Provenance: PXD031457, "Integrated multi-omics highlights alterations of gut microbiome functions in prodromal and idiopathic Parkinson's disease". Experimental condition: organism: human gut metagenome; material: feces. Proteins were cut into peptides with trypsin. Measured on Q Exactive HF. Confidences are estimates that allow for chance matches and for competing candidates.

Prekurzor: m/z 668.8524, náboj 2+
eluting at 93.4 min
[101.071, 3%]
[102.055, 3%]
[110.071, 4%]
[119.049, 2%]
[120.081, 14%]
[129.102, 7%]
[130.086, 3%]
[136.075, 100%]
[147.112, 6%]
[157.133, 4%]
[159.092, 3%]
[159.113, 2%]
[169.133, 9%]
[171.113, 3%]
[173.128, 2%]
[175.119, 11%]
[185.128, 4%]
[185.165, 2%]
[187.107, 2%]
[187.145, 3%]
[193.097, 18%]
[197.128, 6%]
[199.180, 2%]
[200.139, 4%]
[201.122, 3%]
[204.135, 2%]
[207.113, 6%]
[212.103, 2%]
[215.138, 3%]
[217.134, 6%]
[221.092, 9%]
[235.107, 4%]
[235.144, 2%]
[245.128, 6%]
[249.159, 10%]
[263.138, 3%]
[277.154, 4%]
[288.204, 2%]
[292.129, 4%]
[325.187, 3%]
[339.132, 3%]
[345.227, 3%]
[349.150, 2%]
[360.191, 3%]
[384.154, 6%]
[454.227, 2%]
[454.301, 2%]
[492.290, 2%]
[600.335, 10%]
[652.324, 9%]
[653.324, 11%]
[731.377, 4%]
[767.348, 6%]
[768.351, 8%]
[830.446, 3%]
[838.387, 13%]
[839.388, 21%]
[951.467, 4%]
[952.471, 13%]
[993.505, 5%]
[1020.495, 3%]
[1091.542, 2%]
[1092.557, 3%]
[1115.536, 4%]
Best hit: FPVYVMPNLEK (99%)
Modified residues: none | Elemental formula: C64H97N13O16S | Calculated mass: 1335.6897 Da | Error: +0.4 ppm | Matched intensity: 41% | Bond coverage: 6 of 10 | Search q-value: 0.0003
Matched peaks:
[101.071, 3%] ?
[102.055, 3%] E immonium
[110.071, 4%] ?
[119.049, 2%] ?
[120.081, 14%] F immonium
[129.102, 7%] y1-H2O+
[130.086, 3%] y1-NH3+
[136.075, 100%] Y immonium
[147.112, 6%] y1+
[157.133, 4%] ?
[159.092, 3%] ?
[159.113, 2%] ?
[169.133, 9%] ?
[171.113, 3%] ?
[173.128, 2%] ?
[175.119, 11%] ?
[185.128, 4%] ?
[185.165, 2%] ?
[187.107, 2%] ?
[187.145, 3%] ?
[193.097, 18%] ?
[197.128, 6%] ?
[199.180, 2%] ?
[200.139, 4%] ?
[201.122, 3%] ?
[204.135, 2%] ?
[207.113, 6%] ?
[212.103, 2%] ?
[215.138, 3%] ?
[217.134, 6%] a2+
[221.092, 9%] ?
[235.107, 4%] ?
[235.144, 2%] ?
[245.128, 6%] b2+
[249.159, 10%] ?
[263.138, 3%] ?
[277.154, 4%] ?
[288.204, 2%] ?
[292.129, 4%] ?
[325.187, 3%] internal PNL
[339.132, 3%] ?
[345.227, 3%] ?
[349.150, 2%] ?
[360.191, 3%] internal PVY
[384.154, 6%] ?
[454.227, 2%] internal PNLE
[454.301, 2%] ?
[492.290, 2%] ?
[600.335, 10%] y5+
[652.324, 9%] ?
[653.324, 11%] ?
[731.377, 4%] y6+
[767.348, 6%] ?
[768.351, 8%] ?
[830.446, 3%] y7+
[838.387, 13%] ?
[839.388, 21%] ?
[951.467, 4%] ?
[952.471, 13%] ?
[993.505, 5%] y8+
[1020.495, 3%] ?
[1091.542, 2%] ?
[1092.557, 3%] ?
[1115.536, 4%] ?